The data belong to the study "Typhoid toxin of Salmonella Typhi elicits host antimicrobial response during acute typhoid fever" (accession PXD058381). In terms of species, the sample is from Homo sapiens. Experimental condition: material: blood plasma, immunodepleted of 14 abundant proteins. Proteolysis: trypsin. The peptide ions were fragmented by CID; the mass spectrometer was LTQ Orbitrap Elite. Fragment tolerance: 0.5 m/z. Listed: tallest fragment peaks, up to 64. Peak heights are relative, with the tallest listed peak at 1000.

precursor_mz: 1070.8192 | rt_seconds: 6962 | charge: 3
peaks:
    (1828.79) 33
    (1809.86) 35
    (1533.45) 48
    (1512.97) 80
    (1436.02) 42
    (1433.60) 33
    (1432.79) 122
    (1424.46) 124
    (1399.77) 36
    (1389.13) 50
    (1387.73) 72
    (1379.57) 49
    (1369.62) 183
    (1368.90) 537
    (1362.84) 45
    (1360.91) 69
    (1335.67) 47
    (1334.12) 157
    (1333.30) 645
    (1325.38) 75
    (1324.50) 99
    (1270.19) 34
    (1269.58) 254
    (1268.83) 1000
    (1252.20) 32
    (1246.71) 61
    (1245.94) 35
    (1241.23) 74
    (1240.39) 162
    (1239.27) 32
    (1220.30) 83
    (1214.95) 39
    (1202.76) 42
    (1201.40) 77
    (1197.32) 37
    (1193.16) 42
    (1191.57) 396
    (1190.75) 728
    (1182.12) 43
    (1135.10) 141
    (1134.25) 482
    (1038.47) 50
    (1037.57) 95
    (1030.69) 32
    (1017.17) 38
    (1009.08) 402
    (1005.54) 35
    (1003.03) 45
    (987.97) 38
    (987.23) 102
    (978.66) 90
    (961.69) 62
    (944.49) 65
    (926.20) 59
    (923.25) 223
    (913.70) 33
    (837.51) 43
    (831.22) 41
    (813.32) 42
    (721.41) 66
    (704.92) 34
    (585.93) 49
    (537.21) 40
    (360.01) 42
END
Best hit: GEC[Carbamidomethyl]QAEGVLFFQGDREWFW[Dioxidation]DLATGTMK
Posterior probability: 0.85
Runners-up: n/a
Chemical formula: C143H204N36O45S2
Precursor mass error: +4.2 ppm
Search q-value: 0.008
Organism: Homo sapiens
Peak annotations: y5 (537.21), y7 (721.41), b8-H2O (813.32), b8 (831.22), y15++ (923.25), b9 (944.49), y16++ (987.23), b17++ (1005.54), y25+++ (1009.08), y9-NH3 (1037.57), y9-NH3 M+1 (1038.47), y18++ (1134.25), y19++ (1190.75), y10 (1201.40), y20++ (1240.39), y21++ (1268.83), y22-H2O++ or y22-NH3++ (1324.50), y22++ (1333.30), y23++ (1368.90), y11-H2O (1369.62), y11 (1387.73), y24++ (1432.79), y25++ (1512.97)